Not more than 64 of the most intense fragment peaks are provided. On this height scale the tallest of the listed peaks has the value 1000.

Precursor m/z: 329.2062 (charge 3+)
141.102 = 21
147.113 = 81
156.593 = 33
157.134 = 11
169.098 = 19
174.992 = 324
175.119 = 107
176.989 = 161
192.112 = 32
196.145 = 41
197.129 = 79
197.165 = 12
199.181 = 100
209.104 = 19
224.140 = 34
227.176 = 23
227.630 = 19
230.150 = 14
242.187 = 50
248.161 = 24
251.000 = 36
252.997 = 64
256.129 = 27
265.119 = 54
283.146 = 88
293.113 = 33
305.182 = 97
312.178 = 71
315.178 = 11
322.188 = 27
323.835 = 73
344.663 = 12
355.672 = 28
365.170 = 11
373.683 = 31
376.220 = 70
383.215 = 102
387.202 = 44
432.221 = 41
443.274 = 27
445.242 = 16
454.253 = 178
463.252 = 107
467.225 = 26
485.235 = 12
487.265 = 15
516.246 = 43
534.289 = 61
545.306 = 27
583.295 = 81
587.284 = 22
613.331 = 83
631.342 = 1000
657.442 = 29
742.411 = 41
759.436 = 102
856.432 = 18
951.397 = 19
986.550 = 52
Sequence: LLKPASAGTK
Match confidence: very high, 99%
Also possible: none in contention
Formula: C44H80N12O13; Mass error: -0.0 ppm; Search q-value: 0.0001; Species: Mus musculus; Order not shown by the fragments: none
Annotation:
141.102	PA-CO internal
147.113	y1
169.098	PA internal
199.181	a2
227.176	b2
230.150	y2-H2O
242.187	LK internal
248.161	y2
256.129	PAS internal
305.182	y3
376.220	y4
445.242	y5-H2O
463.252	y5
485.235	PASAGT internal
534.289	y6
613.331	y7-H2O
631.342	y7
742.411	y8-NH3
759.436	y8

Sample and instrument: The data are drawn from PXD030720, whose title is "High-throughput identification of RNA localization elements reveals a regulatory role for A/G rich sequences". In terms of species, the sample is from Mus musculus. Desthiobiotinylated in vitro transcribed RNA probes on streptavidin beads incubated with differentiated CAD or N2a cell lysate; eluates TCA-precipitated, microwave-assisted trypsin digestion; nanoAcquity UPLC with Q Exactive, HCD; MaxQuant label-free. Sample details: material: RNA pull-down eluate from differentiated neuronal cell lysate; extract: desthiobiotinylated RNA affinity purification. Proteolytic enzyme: trypsin. The spectra were recorded on Q Exactive HF. The peak lists were processed by MaxQuant, which moves fragments of known charge to their 1+ m/z.